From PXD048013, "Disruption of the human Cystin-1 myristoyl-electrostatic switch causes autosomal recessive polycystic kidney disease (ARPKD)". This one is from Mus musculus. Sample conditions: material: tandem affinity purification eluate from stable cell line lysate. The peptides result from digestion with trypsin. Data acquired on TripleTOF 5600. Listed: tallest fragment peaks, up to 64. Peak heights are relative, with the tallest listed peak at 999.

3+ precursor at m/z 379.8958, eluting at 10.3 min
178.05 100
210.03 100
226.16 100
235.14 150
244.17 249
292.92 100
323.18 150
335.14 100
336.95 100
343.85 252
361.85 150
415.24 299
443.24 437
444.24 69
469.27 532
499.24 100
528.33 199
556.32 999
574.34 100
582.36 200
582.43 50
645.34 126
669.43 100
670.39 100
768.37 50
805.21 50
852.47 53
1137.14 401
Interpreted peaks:
mz,ion
244.17,y2
469.27,y4
235.14,y4^2
582.36,y5
443.24,b4
556.32,b5
415.24,a4
Ranking: {"RQSAILPQPK": "probable"}
Modifications: none; Chemical formula: C50H88N16O14; Error: -0.9 ppm; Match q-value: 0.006; Order taken from the database: R1-A4, P7-Q8, P9-K10